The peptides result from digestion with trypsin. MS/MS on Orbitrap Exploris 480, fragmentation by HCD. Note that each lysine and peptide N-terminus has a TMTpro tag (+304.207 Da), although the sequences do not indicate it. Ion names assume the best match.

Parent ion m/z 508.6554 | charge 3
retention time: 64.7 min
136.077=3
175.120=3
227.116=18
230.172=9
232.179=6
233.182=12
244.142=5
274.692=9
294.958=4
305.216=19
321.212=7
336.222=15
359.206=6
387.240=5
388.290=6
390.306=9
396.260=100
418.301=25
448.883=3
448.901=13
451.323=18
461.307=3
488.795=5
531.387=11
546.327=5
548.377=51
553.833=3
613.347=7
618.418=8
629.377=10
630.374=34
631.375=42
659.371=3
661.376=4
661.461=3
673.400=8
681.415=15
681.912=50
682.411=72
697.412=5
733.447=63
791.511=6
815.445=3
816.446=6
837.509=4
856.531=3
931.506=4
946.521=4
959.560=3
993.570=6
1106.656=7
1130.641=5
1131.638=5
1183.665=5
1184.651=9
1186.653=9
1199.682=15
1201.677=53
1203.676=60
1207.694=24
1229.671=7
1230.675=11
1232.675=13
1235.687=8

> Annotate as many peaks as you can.
- 451.323: y1 +K
- 548.377: y2 +P
- 274.692: y2 2+
- 791.511: y4 +SR
- 396.260: y4 2+
- 993.570: y6 +SD
- 1106.656: y7 +L
- 553.833: y7 2+
- 418.301: b1 +L
- 531.387: b2 +L
- 618.418: b3 +S
- 733.447: b4 +D
- 488.795: b6 2+ +SR
- 959.560: b6-NH3
- 390.306: a1
- 305.216: whole tag

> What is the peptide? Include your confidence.
LLSDSRPK
Confidence: very strong, 99%